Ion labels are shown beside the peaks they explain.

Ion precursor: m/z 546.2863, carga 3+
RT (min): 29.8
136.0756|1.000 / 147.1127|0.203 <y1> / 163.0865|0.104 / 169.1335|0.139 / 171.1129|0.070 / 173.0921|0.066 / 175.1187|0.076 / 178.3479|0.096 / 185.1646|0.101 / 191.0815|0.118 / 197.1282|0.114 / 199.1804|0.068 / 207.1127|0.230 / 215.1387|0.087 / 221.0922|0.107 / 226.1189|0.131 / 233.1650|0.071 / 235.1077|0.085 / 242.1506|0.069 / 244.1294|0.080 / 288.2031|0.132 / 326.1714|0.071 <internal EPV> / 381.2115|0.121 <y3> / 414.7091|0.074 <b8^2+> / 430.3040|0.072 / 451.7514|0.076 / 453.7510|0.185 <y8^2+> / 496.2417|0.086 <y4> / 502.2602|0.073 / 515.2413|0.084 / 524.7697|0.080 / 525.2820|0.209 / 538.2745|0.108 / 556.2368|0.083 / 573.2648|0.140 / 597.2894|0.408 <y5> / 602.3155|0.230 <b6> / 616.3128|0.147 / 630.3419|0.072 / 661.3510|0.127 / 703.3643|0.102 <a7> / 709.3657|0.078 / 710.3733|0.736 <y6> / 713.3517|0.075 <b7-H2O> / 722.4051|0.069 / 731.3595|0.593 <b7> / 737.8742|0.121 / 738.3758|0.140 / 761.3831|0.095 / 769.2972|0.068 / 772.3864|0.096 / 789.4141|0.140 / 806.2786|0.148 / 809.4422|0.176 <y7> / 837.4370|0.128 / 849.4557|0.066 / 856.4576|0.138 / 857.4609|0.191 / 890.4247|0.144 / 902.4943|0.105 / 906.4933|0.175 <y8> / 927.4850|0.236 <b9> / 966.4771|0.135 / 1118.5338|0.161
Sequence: KIGSTDEPVITDSFK (prob. 99%)
Modified residues: none | Molecular formula: C72H117N17O26 | Calculated mass: 1635.8356 Da | Mass error: +0.9 ppm | Bond coverage: 8 of 14 | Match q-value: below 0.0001 | Observed mass: 1635.837 Da | Order not shown by the fragments: K1-D6, S13-F14

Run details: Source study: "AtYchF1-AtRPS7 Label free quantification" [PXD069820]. Sample source (organism): Arabidopsis thaliana. The sample: material: whole seedlings; time: 11 days old. Cleavage enzyme: trypsin. The peptide ions were fragmented by HCD; the mass spectrometer was Orbitrap Fusion Lumos.